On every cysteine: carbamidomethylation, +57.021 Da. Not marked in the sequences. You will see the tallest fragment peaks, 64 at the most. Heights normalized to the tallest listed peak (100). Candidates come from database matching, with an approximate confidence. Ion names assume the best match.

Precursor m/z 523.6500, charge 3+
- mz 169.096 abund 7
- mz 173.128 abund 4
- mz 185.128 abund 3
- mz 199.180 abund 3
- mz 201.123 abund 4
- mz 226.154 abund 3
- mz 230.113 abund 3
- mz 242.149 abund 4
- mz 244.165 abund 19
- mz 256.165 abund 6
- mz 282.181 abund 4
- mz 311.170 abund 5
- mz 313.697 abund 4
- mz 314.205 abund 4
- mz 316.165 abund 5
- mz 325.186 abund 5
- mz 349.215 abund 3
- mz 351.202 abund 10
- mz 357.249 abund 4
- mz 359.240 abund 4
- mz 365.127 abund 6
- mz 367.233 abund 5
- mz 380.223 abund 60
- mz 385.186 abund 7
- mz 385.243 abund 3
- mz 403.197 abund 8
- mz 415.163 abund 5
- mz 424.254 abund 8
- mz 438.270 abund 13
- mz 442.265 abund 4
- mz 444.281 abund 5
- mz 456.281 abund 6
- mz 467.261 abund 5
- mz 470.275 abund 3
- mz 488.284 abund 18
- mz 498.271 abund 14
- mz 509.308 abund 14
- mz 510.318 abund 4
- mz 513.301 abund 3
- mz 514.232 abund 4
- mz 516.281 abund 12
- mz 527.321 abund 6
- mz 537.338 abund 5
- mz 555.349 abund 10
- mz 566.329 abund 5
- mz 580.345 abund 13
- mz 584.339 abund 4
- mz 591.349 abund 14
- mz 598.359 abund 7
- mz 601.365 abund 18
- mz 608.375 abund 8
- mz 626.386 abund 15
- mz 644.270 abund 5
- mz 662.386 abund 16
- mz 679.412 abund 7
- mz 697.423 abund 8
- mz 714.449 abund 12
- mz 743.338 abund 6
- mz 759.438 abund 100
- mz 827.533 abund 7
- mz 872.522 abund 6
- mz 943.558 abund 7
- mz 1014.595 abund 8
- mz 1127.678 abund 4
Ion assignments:
169.096 → PA internal
173.128 → SI-CO internal
185.128 → LA internal
201.123 → SI internal
226.154 → y2-H2O
242.149 → b3
244.165 → y2
256.165 → LAA internal
282.181 → ALP internal
311.170 → b4-H2O
314.205 → SIL internal
316.165 → PAF internal
357.249 → y3
380.223 → y7^2
385.243 → SILA internal
403.197 → PAFS internal
424.254 → b5-H2O
442.265 → b5
444.281 → y4
516.281 → PAFSL internal
537.338 → b6-H2O
555.349 → b6
591.349 → y5
608.375 → b7-H2O
626.386 → b7
662.386 → y6
679.412 → b8-H2O
697.423 → b8
759.438 → y7
872.522 → y8
943.558 → y9
1014.595 → y10
1127.678 → y11
Leading candidate: AAVSILAALPAFSLPK
Confidence: 99%
Mods: none
Precursor mass error: -3.6 ppm
Intensity explained: 63%
Bonds covered: 11 of 15
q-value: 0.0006
Precursor neutral mass: 1567.928 Da
Peptide ends: one end was not made by the enzyme
Order taken from the database: A1-V3, S4-I5, P15-K16

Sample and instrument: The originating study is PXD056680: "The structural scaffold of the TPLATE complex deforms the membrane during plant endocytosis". The sample comes from Arabidopsis thaliana. Digestion: trypsin.